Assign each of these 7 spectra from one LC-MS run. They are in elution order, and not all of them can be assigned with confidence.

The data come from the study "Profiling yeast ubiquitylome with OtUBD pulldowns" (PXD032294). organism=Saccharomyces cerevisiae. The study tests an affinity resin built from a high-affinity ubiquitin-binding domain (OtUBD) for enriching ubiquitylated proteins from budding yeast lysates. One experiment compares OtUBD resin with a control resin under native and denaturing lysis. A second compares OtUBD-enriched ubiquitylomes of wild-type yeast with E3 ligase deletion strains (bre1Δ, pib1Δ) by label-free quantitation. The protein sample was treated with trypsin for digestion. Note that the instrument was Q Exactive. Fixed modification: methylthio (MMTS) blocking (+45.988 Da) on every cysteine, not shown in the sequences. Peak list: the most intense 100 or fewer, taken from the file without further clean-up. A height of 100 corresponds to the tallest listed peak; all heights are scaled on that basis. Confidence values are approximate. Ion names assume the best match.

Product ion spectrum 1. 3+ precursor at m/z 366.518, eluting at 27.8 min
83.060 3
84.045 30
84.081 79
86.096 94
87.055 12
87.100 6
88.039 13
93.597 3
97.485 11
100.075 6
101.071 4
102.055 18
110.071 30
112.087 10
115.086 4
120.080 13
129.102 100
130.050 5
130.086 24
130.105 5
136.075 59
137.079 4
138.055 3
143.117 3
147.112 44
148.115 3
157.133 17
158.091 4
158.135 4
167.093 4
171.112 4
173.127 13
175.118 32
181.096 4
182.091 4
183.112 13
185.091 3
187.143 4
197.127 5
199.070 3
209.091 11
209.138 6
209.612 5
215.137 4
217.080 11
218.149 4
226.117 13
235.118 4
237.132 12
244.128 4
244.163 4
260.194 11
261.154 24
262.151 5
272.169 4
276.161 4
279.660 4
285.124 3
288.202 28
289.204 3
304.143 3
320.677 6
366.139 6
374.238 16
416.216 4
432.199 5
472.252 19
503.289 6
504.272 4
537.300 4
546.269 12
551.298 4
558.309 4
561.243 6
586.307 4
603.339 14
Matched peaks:
| m/z | ion |
|---|---|
| 84.045 | E-H2O immonium |
| 84.081 | K-NH3 immonium |
| 86.096 | L/I immonium |
| 87.055 | N immonium |
| 87.100 | L/I immonium M+1 |
| 101.071 | Q immonium |
| 102.055 | E immonium |
| 112.087 | R-NH3 immonium |
| 129.102 | y1-H2O |
| 130.086 | y1-NH3 |
| 130.105 | y1-H2O M+1 |
| 136.075 | Y immonium |
| 137.079 | Y immonium M+1 |
| 147.112 | y1 |
| 148.115 | y1 M+1 |
| 244.128 | y2-NH3 |
| 261.154 | y2 |
| 304.143 | b2 |
| 374.238 | y3 |
| 432.199 | b3 |
| 537.300 | y4 |
| 561.243 | b4 |
Leading candidate: M[Oxidation]RQEYINK - strong

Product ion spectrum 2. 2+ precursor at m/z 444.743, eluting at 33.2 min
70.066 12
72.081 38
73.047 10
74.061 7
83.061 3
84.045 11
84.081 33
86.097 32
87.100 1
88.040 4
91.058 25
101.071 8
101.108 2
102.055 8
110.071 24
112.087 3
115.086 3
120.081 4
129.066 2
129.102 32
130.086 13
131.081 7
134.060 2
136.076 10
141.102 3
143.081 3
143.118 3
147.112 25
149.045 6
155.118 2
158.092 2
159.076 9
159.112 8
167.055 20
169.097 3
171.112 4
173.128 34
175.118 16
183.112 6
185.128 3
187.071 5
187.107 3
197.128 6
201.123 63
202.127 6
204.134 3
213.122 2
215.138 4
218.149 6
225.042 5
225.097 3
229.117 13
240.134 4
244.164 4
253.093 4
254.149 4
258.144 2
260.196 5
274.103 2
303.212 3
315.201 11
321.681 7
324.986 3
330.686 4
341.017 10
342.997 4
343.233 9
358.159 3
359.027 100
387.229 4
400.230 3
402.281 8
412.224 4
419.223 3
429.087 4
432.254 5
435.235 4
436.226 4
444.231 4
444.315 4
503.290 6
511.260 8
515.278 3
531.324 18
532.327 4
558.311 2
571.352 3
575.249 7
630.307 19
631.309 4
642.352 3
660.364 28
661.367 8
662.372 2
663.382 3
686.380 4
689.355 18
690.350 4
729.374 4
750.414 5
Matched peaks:
| m/z | ion |
|---|---|
| 72.081 | V immonium |
| 84.045 | E-H2O immonium |
| 84.081 | K-NH3 immonium |
| 86.097 | L/I immonium |
| 87.100 | L/I immonium M+1 |
| 88.040 | a1 |
| 101.108 | K immonium |
| 102.055 | E immonium |
| 112.087 | R-NH3 immonium |
| 158.092 | y1-NH3 |
| 175.118 | y1 |
| 201.123 | a2 |
| 202.127 | a2 M+1 |
| 229.117 | b2 |
| 303.212 | y2 |
| 321.681 | y5-H2O(2+) |
| 330.686 | y5(2+) |
| 358.159 | b3 |
| 387.229 | y6(2+) |
| 402.281 | y3 |
| 436.226 | prec-NH3(2+) |
| 531.324 | y4 |
| 532.327 | y4 M+1 |
| 642.352 | y5-H2O |
| 660.364 | y5 |
| 661.367 | y5 M+1 |
| 662.372 | y5 M+2 |
Leading candidate: DLEEVKR - strong
Probably co-isolated: TVGEAVASR, 2+, precursor 445.24. Ions: b3 258.144, y4 432.254, y5 503.290, y7 689.355

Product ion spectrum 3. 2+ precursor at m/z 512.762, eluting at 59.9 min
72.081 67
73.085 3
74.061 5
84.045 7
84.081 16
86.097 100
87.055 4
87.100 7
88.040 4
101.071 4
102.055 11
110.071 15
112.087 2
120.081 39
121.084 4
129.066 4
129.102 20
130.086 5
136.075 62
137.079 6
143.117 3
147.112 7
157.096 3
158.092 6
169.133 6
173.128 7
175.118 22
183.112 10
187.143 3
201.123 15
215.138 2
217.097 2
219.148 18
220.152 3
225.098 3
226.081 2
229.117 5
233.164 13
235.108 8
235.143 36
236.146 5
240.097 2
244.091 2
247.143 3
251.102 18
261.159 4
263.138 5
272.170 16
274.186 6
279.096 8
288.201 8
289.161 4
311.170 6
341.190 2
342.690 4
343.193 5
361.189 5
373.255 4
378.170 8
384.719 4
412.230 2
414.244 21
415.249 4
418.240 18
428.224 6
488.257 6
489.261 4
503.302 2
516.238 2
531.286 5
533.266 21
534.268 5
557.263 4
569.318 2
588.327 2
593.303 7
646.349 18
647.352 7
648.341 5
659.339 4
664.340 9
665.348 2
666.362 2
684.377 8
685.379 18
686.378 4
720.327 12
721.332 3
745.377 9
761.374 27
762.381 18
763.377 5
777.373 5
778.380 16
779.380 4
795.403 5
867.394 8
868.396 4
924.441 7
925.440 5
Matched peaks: none made
Leading candidate: unidentified

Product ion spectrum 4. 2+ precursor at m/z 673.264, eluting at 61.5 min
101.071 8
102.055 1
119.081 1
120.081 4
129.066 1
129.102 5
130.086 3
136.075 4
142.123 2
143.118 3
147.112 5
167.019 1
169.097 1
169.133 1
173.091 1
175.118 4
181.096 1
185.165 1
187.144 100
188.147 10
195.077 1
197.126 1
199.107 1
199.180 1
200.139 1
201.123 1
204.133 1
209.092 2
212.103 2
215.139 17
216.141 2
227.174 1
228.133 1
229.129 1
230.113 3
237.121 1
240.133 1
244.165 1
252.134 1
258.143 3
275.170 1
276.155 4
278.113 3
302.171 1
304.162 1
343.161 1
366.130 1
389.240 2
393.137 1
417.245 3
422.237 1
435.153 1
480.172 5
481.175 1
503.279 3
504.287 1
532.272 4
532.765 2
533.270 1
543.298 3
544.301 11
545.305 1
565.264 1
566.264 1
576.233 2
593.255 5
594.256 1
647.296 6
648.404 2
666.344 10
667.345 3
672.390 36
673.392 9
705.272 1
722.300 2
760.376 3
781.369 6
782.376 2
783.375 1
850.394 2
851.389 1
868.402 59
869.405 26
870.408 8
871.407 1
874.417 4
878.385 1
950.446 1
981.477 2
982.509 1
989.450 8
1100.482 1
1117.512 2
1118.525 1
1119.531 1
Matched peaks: none made
Leading candidate: no peptide assigned

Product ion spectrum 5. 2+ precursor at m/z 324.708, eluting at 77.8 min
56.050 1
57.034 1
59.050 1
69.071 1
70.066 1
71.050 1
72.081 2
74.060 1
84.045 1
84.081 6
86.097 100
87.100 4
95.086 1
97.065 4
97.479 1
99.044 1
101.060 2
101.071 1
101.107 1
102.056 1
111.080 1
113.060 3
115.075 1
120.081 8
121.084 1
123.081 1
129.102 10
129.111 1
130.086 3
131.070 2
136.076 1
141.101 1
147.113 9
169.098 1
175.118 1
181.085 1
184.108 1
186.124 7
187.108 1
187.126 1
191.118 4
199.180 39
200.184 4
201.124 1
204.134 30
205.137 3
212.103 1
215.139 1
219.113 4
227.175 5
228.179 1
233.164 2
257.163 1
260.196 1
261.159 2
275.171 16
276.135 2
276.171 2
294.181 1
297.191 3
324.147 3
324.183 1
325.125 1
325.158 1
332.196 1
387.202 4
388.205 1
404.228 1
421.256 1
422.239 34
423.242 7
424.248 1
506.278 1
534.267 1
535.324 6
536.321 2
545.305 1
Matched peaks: none made
Leading candidate: unassigned

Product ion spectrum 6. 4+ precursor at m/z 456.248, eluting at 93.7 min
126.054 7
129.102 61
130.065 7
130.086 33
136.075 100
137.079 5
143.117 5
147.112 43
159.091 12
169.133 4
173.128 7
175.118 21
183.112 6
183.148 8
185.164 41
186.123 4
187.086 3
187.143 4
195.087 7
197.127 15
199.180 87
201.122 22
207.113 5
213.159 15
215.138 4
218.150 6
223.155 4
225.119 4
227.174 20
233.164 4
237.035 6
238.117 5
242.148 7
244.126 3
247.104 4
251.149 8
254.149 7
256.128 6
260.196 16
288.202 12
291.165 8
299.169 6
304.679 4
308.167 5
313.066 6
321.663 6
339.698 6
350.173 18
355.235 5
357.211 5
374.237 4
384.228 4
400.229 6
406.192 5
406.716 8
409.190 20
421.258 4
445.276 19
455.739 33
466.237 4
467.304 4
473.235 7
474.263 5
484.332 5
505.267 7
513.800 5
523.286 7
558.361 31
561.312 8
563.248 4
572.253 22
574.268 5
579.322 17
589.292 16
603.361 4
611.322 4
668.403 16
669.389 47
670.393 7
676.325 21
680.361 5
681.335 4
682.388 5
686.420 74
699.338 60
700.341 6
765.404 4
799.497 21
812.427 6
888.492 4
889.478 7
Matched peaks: none made
Leading candidate: unassigned

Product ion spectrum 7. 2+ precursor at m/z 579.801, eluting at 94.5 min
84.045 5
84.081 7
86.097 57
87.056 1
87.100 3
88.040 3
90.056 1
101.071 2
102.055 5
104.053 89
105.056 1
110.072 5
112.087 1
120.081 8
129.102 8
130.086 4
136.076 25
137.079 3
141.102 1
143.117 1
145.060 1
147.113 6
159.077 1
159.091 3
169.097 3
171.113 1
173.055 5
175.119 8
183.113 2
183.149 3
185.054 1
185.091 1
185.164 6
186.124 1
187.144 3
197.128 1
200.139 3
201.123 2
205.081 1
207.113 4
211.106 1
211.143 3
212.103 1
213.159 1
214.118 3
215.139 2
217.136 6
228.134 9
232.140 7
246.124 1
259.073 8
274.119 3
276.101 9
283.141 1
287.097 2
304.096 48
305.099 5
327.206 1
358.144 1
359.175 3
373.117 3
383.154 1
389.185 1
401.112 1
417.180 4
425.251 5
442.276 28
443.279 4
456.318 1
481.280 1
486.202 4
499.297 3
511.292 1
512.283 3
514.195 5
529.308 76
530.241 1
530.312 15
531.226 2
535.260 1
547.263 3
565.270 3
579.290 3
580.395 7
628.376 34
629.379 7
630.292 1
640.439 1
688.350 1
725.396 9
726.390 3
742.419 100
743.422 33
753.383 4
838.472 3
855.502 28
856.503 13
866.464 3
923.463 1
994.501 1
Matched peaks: none made
Leading candidate: no reliable match